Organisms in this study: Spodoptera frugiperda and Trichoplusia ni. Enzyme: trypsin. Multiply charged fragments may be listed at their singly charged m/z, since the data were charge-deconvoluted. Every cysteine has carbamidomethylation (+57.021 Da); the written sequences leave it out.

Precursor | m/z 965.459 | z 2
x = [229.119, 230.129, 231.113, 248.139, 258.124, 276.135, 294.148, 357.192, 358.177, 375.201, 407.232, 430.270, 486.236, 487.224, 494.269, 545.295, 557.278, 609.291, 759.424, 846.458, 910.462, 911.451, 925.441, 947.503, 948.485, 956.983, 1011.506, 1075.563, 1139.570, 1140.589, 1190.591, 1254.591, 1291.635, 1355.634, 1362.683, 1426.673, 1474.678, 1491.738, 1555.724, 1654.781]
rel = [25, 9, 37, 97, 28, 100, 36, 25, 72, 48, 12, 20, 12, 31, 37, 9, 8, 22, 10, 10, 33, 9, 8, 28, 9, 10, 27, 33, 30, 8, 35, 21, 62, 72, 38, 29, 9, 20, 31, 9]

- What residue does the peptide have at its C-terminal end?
  K, that is, lysine.

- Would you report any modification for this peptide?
  Yes. To report: oxidation on M17.

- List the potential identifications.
  1) QFVEATDGATSTLDSIM[+15.9949]K - very high

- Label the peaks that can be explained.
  {"229.12": "int VE", "248.14": "a2", "258.12": "b2-H2O", "276.14": "b2", "294.15": "y2", "357.19": "b3-H2O", "358.18": "b3-NH3", "375.20": "b3", "407.23": "y3", "486.24": "b4-H2O", "487.22": "b4-NH3", "494.27": "y4", "545.30": "y5-CH4SO", "557.28": "b5-H2O", "609.29": "y5", "759.42": "y7-CH4SO", "846.46": "y8-CH4SO", "910.46": "y8", "947.50": "y9-CH4SO", "1011.51": "y9", "1075.56": "y11-CH4SO", "1139.57": "y11", "1190.59": "y12-CH4SO", "1254.59": "y12", "1291.64": "y13-CH4SO", "1355.63": "y13", "1362.68": "y14-CH4SO", "1426.67": "y14", "1555.72": "y15", "1654.78": "y16"}

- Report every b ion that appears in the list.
  b2 and b3.